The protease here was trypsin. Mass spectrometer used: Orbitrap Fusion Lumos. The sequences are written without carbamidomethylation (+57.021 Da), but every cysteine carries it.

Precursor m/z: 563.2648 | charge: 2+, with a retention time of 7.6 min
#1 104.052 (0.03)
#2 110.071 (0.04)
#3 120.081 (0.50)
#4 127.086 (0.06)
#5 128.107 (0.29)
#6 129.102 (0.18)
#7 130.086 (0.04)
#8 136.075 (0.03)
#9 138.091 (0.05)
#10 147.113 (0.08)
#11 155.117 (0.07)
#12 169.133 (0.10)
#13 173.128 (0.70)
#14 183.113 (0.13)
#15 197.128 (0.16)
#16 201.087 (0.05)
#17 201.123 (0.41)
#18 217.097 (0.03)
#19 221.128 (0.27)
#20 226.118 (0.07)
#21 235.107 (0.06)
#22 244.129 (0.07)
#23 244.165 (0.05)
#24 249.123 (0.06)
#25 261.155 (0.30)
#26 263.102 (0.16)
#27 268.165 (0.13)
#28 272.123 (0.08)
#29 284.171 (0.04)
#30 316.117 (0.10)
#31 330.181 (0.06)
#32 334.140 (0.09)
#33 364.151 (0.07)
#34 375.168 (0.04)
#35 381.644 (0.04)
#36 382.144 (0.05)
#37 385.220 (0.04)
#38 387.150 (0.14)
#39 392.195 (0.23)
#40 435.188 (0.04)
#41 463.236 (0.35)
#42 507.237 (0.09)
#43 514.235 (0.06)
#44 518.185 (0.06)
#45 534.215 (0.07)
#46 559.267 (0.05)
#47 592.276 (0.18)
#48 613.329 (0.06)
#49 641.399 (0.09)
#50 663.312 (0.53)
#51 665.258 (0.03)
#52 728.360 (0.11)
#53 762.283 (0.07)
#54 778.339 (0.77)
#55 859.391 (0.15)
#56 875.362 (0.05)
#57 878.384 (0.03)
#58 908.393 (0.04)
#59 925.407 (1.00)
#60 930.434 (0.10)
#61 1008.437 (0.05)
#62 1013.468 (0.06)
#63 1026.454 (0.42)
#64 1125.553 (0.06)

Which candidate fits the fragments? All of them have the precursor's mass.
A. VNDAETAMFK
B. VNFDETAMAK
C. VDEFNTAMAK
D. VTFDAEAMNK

D, namely VTFDAEAMNK.

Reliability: 0.99
Annotated peaks:
| m/z | ion |
|---|---|
| 925.407 | y8 |
| 778.339 | y7 |
| 173.128 | a2 |
| 663.312 | y6 |
| 120.081 | imm F |
| 1026.454 | y9 |
| 201.123 | b2 |
| 463.236 | y4 |
| 261.155 | y2 |
| 221.128 | internal-TF-CO |
| 392.195 | y3 |
| 129.102 | y1-H2O |
| 592.276 | y5 |
| 263.102 | internal-FD |
| 387.150 | internal-DAEA |
| 183.113 | b2-H2O |
| 334.140 | internal-FDA |
| 272.123 | internal-AEA |
| 147.113 | y1 |
| 244.129 | y2-NH3 |
| 364.151 | internal-TFD |
| 235.107 | internal-FD-CO |
| 249.123 | internal-TF |
| 330.181 | b3-H2O |
| 1008.437 | y9-H2O |
| 201.087 | internal-AE |
| 130.086 | y1-NH3 |
| 435.188 | internal-TFDA |
| 375.168 | y3-NH3 |
| 104.052 | imm M |